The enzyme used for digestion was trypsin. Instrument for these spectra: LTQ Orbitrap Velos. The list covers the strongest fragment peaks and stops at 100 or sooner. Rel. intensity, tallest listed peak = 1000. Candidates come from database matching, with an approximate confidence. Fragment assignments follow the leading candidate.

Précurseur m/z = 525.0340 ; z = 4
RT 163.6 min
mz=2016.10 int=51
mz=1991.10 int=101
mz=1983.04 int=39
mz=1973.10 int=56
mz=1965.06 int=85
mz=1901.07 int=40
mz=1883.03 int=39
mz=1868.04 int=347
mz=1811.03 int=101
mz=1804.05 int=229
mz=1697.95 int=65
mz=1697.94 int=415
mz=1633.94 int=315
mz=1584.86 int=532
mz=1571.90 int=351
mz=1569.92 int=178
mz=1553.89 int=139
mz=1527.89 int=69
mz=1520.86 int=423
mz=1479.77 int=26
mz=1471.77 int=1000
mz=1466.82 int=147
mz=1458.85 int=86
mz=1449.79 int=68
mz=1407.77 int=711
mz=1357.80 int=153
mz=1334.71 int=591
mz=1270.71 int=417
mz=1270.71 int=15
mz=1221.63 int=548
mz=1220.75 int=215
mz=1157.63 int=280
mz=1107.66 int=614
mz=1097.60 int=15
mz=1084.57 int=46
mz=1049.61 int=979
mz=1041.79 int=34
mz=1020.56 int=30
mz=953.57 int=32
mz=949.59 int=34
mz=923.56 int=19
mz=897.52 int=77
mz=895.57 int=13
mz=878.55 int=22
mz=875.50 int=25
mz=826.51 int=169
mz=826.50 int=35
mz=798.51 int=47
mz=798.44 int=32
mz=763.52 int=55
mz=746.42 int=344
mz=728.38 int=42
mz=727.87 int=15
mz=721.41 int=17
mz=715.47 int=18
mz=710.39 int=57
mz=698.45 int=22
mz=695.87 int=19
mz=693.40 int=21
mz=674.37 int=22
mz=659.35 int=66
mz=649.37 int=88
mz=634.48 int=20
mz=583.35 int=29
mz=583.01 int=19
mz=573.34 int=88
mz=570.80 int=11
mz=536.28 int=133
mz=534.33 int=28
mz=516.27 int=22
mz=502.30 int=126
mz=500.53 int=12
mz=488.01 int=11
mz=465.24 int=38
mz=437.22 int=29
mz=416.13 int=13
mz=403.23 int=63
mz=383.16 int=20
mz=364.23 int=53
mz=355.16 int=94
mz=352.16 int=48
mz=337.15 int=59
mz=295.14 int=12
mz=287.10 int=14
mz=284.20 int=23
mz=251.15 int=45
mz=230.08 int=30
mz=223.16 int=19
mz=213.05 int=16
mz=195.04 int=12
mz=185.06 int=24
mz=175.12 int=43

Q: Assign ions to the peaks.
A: {"y1": 175.12, "b2-NH3": 213.05, "b2": 230.08, "int GLL": 284.20, "b3": 287.10, "int LLH": 364.23, "b4-NH3": 383.16, "y3": 403.23, "y4": 502.30, "y5": 573.34, "y11-NH3++": 659.35, "y6": 710.39, "y12-NH3++": 727.87, "y9-CH4SO": 1020.56, "y9": 1084.57, "y10-CH4SO": 1157.63, "y10": 1221.63, "y11-CH4SO": 1270.71, "y11": 1334.71, "y12-CH4SO": 1407.77, "y12": 1471.77, "y13-CH4SO": 1520.86, "y13": 1584.86, "y14-CH4SO": 1633.94, "y14": 1697.94, "y16-CH4SO": 1804.05, "y15": 1811.03, "y16": 1868.04, "y17-NH3": 1965.06}

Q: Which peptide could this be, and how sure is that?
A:
- DNGLLLHIHRAM(+15.99)HAVLDR (confident)

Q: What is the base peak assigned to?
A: The peak at m/z 1471.77 comes from y12, that is, the last 12 residues (HIHRAMHAVLDR), charge 1+.

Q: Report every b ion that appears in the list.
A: b2 and b3.

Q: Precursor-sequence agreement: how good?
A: Compared with the calculated m/z (525.0338), the error amounts to +0.3 ppm.

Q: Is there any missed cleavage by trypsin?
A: 1, after R10.